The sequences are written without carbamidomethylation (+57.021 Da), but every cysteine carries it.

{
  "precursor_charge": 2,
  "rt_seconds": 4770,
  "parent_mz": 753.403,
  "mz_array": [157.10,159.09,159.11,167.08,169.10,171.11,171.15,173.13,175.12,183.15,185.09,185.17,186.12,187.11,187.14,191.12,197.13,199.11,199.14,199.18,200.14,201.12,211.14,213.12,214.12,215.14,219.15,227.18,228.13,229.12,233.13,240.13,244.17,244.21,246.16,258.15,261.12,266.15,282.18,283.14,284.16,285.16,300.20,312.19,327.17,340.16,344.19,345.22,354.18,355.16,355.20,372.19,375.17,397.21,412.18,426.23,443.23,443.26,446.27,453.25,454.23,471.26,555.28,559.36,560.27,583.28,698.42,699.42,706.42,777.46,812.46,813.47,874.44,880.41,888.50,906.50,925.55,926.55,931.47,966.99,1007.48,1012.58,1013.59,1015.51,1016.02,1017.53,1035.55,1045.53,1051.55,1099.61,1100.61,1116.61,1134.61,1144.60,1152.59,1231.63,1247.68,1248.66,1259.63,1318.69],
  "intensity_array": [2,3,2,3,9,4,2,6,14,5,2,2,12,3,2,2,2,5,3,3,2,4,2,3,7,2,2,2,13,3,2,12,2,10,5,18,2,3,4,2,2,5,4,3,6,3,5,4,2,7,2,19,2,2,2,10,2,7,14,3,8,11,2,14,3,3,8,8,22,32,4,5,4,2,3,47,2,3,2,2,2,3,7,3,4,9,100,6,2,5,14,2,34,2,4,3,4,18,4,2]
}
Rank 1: SGLNVEEAFLTVAR
ID confidence: 0.99
Modified residues: none | Theoretical neutral mass: 1504.7886 Da | Share of listed intensity explained: 68% | Protein match: Ras-related protein Rab-7b (EHI_189990, C4M717) | Location: 150-163 | Order taken from the database: S1-L3
Labelled peaks: 171.11 = int(GL) | 173.13 = int(TV-CO) | 175.12 = y1 | 186.12 = int(NV-CO) | 187.14 = int(LT-CO) | 197.13 = int(LT-H2O) | 200.14 = int(LN-CO) | 201.12 = int(TV) | 214.12 = int(NV) | 215.14 = int(LT) | 228.13 = int(LN) | 229.12 = int(VE) | 240.13 = b3-H2O | 246.16 = y2 | 258.15 = b3 | 285.16 = int(GLN) | 344.19 = a4 | 345.22 = y3 | 354.18 = b4-H2O | 355.16 = b4-NH3 | 372.19 = b4 | 443.26 = a5 | 446.27 = y4 | 453.25 = b5-H2O | 454.23 = b5-NH3 | 471.26 = b5 | 559.36 = y5 | 583.28 = b6-NH3 | 706.42 = y6 | 777.46 = y7 | 888.50 = y8-H2O | 906.50 = y8 | 1017.53 = y9-H2O | 1035.55 = y9 | 1116.61 = y10-H2O | 1134.61 = y10 | 1231.63 = y11-NH3 | 1248.66 = y11

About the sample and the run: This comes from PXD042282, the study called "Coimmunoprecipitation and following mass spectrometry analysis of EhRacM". The sample is from Entamoeba histolytica HM-1:IMSS. The sample: strain: HM-1:IMSS; material: trophozoites; genotype: HA-EhRacM overexpression; treatment: DSP crosslinking; medium: BIS medium; extract: anti-HA co-immunoprecipitation eluate. The peptides come from proteins digested with trypsin. Measurements were performed with Orbitrap Fusion Lumos as the instrument.